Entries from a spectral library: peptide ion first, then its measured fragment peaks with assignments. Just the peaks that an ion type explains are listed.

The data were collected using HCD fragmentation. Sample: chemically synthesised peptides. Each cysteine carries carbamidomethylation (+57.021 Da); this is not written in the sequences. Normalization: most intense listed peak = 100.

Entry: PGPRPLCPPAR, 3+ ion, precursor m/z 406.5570
112.0869 (10) (Imm-R-17)
127.0867 (35) (a2)
133.0431 (30) (Imm-C(cam))
155.0817 (23) (b2)
158.0921 (11) (y1-17)
175.1190 (83) (y1)
195.1127 (10) (int. PP)
254.1612 (21) (int. PR)
311.1819 (21) (int. GPR)
326.1818 (23) (y3-17)
343.2092 (49) (y3)
408.2349 (14) (b4)
423.2351 (36) (y4-17)
440.2615 (100) (y4)
532.2958 (33) (y9^2+)
560.8057 (100) (y10^2+)
600.2905 (23) (y5)
618.3745 (16) (b6)
713.3736 (10) (y6)
810.4284 (89) (y7)
Confidence in the match: high, 99%

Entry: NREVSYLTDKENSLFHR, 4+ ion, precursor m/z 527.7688
120.0808 (12) (Imm-F)
136.0759 (44) (Imm-Y)
175.1191 (9) (y1)
187.1078 (11) (int. VS)
312.1799 (10) (y2)
400.1971 (7) (b3)
453.9045 (11) (y11^3+)
459.2463 (40) (y3)
499.2599 (18) (b4)
508.2590 (7) (y12^3+)
515.7720 (11) (y8^2+)
523.2668 (25) (p-18^4+)
523.5161 (29) (p-17^4+)
568.2828 (15) (b5-18)
573.2887 (16) (y9^2+)
586.2951 (36) (b5)
614.8063 (8) (y10-18^2+)
615.3074 (9) (y10-17^2+)
623.8123 (100) (y10^2+)
680.3542 (48) (y11^2+)
725.3519 (11) (b12^2+)
749.3592 (48) (b6)
759.8613 (7) (b13-18^2+)
761.8907 (16) (y12^2+)
768.8716 (14) (b13^2+)
805.4017 (7) (y13^2+)
862.4487 (10) (b7)
Confidence in the match: high, 99%

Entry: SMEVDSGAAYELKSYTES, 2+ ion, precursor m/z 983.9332
217.0815 (26) (y2-18)
219.0795 (22) (b2)
231.0974 (27) (int. TE)
336.1401 (49) (y3)
348.1217 (67) (b3)
447.1901 (36) (b4)
499.2003 (16) (y4)
562.2203 (24) (b5)
586.2267 (18) (y5)
649.2456 (18) (b6)
714.3292 (53) (y6)
759.2928 (16) (b8-18)
777.3076 (47) (b8)
810.3732 (20) (y15^2+)
827.4129 (42) (y7)
830.3324 (16) (b9-18)
848.3431 (51) (b9)
857.8822 (26) (b16-18^2+)
866.8884 (33) (b16^2+)
874.8894 (23) (y16^2+)
922.4036 (47) (b17-18^2+)
931.4111 (40) (b17^2+)
956.4570 (74) (y8)
974.9316 (100) (p-18^2+)
1011.4088 (28) (b10)
1119.5187 (72) (y9)
1140.4469 (22) (b11)
1190.5568 (61) (y10)
1253.5288 (29) (b12)
1261.5974 (23) (y11)
1318.6136 (40) (y12)
1405.6392 (35) (y13)
1468.6552 (19) (b14)
1520.6687 (52) (y14)
1619.7522 (17) (y15)
1631.7252 (39) (b15)
1732.7653 (19) (b16)
Confidence in the match: high, 99%